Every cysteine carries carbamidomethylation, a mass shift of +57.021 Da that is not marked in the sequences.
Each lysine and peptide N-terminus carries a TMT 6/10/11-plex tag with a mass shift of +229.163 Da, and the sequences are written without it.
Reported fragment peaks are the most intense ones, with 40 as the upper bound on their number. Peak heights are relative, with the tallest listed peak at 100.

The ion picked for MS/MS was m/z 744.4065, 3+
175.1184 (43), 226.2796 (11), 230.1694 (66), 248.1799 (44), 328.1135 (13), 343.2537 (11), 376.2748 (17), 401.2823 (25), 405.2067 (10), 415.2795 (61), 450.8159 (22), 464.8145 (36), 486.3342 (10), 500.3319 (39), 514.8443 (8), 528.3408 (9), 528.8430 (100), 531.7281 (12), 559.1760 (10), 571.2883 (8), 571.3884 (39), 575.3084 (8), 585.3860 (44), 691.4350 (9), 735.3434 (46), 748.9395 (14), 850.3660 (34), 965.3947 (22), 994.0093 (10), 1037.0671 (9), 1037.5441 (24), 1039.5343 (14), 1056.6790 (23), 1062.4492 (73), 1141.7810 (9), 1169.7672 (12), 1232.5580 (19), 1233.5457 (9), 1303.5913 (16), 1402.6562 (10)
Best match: LKEVAGLPDDCAVTER
Reliability: very high
Mods: only the fixed ones
Molecular formula: C90[13C]8H165N23[15N]2O31S
Error: -2.5 ppm
Share of listed intensity explained: 72%
Backbone bonds with an ion: 12 of 15
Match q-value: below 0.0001
Neutral mass: 2230.198 Da
Fragment ions:
m/z 528.8430: b6^2
m/z 1062.4492: y9
m/z 230.1694: intact tag
m/z 415.2795: b3^2
m/z 735.3434: y6
m/z 585.3860: b7^2
m/z 175.1184: y1
m/z 500.3319: b5^2
m/z 464.8145: b4^2
m/z 850.3660: y7
m/z 1056.6790: b6
m/z 965.3947: y8
m/z 1232.5580: y11
m/z 1303.5913: y12
m/z 748.9395: b10^2
m/z 328.1135: internal-PDD
m/z 531.7281: y9^2
m/z 1169.7672: b7
m/z 343.2537: b1
m/z 405.2067: y3
m/z 559.1760: internal-PDDCA
m/z 1402.6562: y13
m/z 575.3084: y5

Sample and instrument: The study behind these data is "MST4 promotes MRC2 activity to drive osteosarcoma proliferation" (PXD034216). Species of origin: Homo sapiens. Recorded for this sample: strain: SaOS-2; material: osteosarcoma cells; tmt mix: MST4 overexpression and empty vector control, three replicates each. Proteins were cut into peptides with trypsin. Instrument: Orbitrap Fusion, HCD.